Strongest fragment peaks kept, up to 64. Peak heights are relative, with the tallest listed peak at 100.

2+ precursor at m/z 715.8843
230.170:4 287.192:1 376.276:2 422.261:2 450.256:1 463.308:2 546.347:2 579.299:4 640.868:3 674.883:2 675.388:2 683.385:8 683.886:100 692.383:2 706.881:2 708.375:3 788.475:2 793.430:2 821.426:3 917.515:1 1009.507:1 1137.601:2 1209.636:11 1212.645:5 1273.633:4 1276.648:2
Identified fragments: 376.276 [y1] | 463.308 [y2] | 287.192 [b1] | 450.256 [b2] | 579.299 [b3] | 692.383 [b4] | 821.426 [b5] | 546.347 [y3-CH4SO] | 675.388 [y4-CH4SO] | 788.475 [y5-CH4SO] | 917.515 [y6-CH4SO] | 422.261 [a2] | 793.430 [a5] | 683.886 [precursor-CH4SO++] | 706.881 [precursor-H2O++] | 230.170 [cleaved tag]
Putative peptide: (tmt)-GYELEM(ox)SK(tmt) 0.90
Chemical formula: C57[13C]8H105N11[15N]2O20S
Mass error: +0.8 ppm
Intensity explained: 76%
Observed mass: 1429.754 Da
Order not shown by the fragments: none

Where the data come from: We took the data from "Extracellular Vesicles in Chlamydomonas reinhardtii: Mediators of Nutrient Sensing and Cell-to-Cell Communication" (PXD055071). The sample under study is from Chlamydomonas reinhardtii. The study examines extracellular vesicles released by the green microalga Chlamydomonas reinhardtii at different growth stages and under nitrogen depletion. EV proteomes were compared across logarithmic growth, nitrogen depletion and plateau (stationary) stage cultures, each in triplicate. Conditions of this sample: material: extracellular vesicles from culture medium. Protease: trypsin. How were the spectra acquired? On Orbitrap Fusion, using HCD.